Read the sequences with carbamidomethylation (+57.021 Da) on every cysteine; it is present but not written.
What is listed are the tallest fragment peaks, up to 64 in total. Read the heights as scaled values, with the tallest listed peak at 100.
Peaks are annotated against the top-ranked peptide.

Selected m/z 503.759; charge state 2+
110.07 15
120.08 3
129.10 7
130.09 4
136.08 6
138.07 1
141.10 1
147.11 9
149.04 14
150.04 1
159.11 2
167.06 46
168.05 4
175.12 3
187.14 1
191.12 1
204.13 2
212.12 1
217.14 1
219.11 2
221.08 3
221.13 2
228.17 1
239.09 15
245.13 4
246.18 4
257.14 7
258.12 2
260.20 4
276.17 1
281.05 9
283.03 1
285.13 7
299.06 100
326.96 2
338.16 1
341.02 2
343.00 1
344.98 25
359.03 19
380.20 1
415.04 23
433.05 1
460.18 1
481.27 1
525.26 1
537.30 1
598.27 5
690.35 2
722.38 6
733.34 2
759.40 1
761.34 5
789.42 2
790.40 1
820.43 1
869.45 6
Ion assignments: y1 at 147.11 | y2 at 246.18 | y5 at 537.30 | y7 at 722.38 | y8 at 869.45 | b2 at 285.13 | b6 at 598.27 | b7 at 761.34 | y1-H2O at 129.10 | y1-NH3 at 130.09 | y2-H2O at 228.17 | b3-H2O at 338.16 | a2 at 257.14 | a7 at 733.34 | imm. H at 110.07 | imm. F at 120.08 | imm. Y at 136.08
Assignment: HFANAGYVK (prob. 99%)
Mods: none
Chemical formula: C47H67N13O12
Intensity explained: 23%
Bond coverage: 6 of 8
Protein match: Uncharacterized protein (A0A0F7SIQ2)
Location: 235-243
Species: Phaffia rhodozyma
Precursor neutral mass: 1005.503 Da
Order not shown by the fragments: A3-N4, A5-G6

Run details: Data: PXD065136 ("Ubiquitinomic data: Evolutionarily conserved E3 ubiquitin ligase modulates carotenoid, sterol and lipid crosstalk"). Source organism: Phaffia rhodozyma. Recorded for this sample: strain: CBS 6938; genotype: wild type; material: cells; time: 12 h culture; extract: K-ε-GG ubiquitin remnant peptide enrichment. The proteins had been digested by trypsin. Data were collected with HCD fragmentation on Q Exactive HF-X.